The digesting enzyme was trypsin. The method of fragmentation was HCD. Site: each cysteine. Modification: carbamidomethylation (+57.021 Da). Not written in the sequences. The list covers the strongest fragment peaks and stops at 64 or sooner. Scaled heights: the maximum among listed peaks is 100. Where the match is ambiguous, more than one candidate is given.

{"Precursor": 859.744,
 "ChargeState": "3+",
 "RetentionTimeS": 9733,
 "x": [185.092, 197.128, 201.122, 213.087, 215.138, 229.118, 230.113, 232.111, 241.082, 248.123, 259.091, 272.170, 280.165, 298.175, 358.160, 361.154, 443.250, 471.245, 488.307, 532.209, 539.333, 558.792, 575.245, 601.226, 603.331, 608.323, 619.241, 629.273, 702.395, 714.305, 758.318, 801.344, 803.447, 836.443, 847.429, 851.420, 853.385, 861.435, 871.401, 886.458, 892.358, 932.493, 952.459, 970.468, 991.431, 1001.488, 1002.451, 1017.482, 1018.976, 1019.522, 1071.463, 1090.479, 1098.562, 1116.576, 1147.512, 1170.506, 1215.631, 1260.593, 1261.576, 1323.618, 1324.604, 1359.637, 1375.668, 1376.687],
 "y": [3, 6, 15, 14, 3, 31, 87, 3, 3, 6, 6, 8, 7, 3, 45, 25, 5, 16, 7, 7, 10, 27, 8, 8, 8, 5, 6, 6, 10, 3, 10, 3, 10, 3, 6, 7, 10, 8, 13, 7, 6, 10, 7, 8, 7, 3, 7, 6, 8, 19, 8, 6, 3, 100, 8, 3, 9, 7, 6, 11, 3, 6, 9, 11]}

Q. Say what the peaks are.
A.
488.307: y4
603.331: y5 +D
702.395: y6 +V
803.447: y7 +T
932.493: y8 +E
1019.522: y9 +S
1116.576: y10 +P
558.792: y10++
1215.631: y11 +V
608.323: y11++
1375.668: y12 +C
229.118: b2 +VE
358.160: b3 +E
471.245: b4 +I
871.401: b8
1002.451: b9 +M
1098.562: y10-H2O
853.385: b8-H2O
1071.463: b10-H2O
201.122: a2
443.250: a4
185.092: int(PS)
197.128: int(VP)
213.087: int(PD)
241.082: int(EE-H2O)
259.091: int(EE)
361.154: int(SIC)
532.209: int(PDSTM)
619.241: int(PDSTMS)
629.273: int(PSETVD)

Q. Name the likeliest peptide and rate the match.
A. VEEIPDSTMSICVPSETVDEIVK [almost certain]

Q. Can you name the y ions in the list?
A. y4, y5, y6, y7, y8, y9, y10, y11 and y12.

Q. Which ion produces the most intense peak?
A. The peak at m/z 1116.576 is the ion y10, which here means the last 10 residues (PSETVDEIVK), charge 1+.

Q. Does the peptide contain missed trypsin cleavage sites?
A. The peptide contains none.

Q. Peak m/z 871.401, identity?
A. What appears at m/z 871.401 is b8, namely the first 8 residues (VEEIPDST), charge 1+.